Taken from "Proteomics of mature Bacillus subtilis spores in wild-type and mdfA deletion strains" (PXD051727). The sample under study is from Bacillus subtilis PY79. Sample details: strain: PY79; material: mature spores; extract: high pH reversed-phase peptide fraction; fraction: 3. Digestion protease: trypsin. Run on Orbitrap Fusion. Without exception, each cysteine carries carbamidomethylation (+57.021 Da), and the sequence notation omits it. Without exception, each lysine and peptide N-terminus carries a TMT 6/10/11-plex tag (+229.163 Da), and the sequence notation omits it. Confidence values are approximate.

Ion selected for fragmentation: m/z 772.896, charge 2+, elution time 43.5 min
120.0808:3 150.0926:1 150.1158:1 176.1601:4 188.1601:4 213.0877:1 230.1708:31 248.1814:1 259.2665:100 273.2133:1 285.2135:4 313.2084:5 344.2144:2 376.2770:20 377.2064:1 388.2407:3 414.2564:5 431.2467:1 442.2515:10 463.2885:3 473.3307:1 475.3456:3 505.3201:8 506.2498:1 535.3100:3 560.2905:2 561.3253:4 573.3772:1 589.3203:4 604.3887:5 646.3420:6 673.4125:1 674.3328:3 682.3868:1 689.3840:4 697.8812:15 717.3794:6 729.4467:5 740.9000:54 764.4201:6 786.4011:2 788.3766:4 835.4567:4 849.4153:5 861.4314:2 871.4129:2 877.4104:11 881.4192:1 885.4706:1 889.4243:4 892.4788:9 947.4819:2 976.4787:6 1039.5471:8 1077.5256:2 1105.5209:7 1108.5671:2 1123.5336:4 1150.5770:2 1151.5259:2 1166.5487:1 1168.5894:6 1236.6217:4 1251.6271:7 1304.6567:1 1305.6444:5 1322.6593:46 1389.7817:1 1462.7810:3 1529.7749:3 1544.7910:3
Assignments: precursor-CH4SO^2 at 740.9000 | cleaved tag at 230.1708 | y1 at 376.2770 | b6-CH4SO at 877.4104 | b2-CH4SO at 442.2515 | y6 at 892.4788 | y7 at 1039.5471 | y2 at 505.3201 | b8-CH4SO at 1105.5209 | b4-CH4SO at 646.3420 | b5-CH4SO at 717.3794 | y4 at 764.4201 | b7-CH4SO at 976.4787 | y8 at 1168.5894 | y3 at 604.3887 | b3-CH4SO at 589.3203 | y5 at 835.4567 | precursor at 1544.7910 | immonium F at 120.0808 | y8-H2O at 1150.5770 | b2 at 506.2498 | b1 at 377.2064
Candidates: {"M(ox)EFGACVEK": "99%"}
Monoisotopic mass: 1543.7780 Da; Explained intensity: 43%; Bonds covered: 8 of 8; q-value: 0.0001; Species: Bacillus subtilis; Measured neutral mass: 1543.777 Da; Stretches of unproven order: none